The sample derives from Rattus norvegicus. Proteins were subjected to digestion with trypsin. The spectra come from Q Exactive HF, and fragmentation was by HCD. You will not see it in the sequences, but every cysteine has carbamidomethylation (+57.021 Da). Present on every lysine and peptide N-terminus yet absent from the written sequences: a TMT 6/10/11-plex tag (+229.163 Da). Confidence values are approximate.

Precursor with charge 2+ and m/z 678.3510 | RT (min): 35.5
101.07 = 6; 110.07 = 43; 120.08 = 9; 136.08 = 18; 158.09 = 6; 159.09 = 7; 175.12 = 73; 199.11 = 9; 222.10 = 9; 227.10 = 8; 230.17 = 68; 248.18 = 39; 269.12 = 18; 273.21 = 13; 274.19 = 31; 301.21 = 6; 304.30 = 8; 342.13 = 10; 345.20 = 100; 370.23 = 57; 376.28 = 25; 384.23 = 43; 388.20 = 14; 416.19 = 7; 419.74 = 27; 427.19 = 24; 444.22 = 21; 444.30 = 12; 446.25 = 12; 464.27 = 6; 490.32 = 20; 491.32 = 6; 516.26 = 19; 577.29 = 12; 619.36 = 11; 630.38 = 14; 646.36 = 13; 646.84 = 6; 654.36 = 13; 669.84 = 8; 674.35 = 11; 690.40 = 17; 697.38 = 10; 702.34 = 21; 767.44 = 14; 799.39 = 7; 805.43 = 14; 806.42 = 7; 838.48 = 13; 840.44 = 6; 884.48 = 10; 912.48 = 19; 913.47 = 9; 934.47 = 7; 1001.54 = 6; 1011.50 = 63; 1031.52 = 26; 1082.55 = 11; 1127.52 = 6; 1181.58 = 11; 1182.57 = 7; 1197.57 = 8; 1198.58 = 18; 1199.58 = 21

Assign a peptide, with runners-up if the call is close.
N(deam)GNWPIPGDR 99%

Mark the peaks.
b1 = 345.20, y1 = 175.12, whole tag = 230.17, y9 = 1011.50, y4-NH3 = 427.19, y4 = 444.22, b4 = 702.34, b6 = 912.48, b3 = 516.26, y6 = 654.36, b9 = 1181.58, a4 = 674.35, a6 = 884.48, b5 = 799.39, immonium W = 159.09, y1-NH3 = 158.09, y7 = 840.44

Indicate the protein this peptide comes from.
Renin receptor (Atp6ap2, Q6AXS4), residues 33 to 42.

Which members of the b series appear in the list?
b1, b3, b4, b5, b6 and b9.